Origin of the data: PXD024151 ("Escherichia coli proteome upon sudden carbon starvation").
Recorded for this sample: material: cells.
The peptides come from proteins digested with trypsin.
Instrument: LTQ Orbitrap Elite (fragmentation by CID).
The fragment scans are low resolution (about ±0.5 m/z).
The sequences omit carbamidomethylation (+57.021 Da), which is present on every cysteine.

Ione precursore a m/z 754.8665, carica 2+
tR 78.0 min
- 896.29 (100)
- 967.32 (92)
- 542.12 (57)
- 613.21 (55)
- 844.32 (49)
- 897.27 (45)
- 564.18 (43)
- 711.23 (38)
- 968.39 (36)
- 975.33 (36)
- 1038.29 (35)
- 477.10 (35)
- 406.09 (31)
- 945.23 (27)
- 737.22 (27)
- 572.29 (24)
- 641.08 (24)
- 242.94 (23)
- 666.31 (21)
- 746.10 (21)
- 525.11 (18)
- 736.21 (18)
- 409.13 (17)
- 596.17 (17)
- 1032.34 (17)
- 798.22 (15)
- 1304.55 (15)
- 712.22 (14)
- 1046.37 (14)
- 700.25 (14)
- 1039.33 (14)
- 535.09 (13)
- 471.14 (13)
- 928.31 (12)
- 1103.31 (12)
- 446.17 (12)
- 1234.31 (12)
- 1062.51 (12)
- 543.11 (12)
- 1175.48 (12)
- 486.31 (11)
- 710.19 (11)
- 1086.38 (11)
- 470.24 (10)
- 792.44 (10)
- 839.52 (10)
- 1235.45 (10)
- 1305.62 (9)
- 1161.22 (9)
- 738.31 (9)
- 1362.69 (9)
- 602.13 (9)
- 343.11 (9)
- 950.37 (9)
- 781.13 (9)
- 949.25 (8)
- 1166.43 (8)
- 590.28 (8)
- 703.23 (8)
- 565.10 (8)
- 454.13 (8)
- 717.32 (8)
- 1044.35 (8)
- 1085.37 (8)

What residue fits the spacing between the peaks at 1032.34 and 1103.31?
Observed 70.97, residue mass 71.04, matched to alanine (A).

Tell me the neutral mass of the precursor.
1507.718 Da, calculated as (m/z − 1.00728) × 2.

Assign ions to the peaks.
406.09 y3, 477.10 y4, 564.18 y5, 711.23 y6, 896.29 y8, 967.32 y9, 1038.29 y10, 1166.43 y11, 343.11 b3, 471.14 b4, 542.12 b5, 613.21 b6, 798.22 b8, 945.23 b9, 1032.34 b10, 1103.31 b11, 1234.31 b12, 454.13 b4-17, 525.11 b5-17, 596.17 b6-17, 781.13 b8-17, 928.31 b9-17, 1085.37 b11-18, 1086.38 b11-17, 543.11 b5 13C, 565.10 y5 13C, 712.22 y6 13C, 897.27 y8 13C, 968.39 y9 13C, 1039.33 y10 13C, 1235.45 b12 13C

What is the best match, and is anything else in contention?
DINQAAGQFSAMQK (confidence 0.99)

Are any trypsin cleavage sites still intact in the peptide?
There are none.

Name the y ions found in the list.
y3, y4, y5, y6, y8, y9, y10 and y11.

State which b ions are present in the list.
b3, b4, b5, b6, b8, b9, b10, b11 and b12.